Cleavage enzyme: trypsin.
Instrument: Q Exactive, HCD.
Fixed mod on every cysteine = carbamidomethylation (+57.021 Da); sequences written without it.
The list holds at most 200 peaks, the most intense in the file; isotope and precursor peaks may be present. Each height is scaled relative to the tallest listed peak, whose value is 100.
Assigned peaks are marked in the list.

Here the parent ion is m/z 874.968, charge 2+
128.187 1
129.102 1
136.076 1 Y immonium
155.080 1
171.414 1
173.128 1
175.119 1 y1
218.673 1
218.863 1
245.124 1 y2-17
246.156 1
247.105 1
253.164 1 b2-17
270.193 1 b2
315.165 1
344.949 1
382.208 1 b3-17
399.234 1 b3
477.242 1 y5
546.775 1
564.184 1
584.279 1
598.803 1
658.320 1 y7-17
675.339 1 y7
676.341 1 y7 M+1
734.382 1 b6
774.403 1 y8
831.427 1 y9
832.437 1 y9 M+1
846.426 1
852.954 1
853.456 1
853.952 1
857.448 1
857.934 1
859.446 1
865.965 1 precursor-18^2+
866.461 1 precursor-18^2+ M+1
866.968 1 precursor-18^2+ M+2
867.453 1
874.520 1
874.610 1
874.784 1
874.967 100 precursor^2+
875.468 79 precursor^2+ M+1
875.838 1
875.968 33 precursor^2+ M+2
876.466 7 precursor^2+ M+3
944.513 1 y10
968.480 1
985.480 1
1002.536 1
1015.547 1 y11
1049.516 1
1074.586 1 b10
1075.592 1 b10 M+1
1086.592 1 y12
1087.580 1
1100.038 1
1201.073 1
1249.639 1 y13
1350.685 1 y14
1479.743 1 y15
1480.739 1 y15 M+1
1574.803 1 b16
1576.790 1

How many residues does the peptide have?
It contains 17 residues.

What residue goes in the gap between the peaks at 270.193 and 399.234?
Gap 129.041: glutamate (E), residue mass 129.043.

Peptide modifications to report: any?
Negative.

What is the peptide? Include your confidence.
LRETYAALGVPTGSASR (very high, 99%)

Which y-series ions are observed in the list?
y1, y5, y7, y8, y9, y10, y11, y12, y13, y14 and y15.

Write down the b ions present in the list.
b2, b3, b6, b10 and b16.

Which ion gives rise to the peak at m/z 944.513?
mz=944.513; ion=y10; description=the last 10 residues (LGVPTGSASR), charge 1+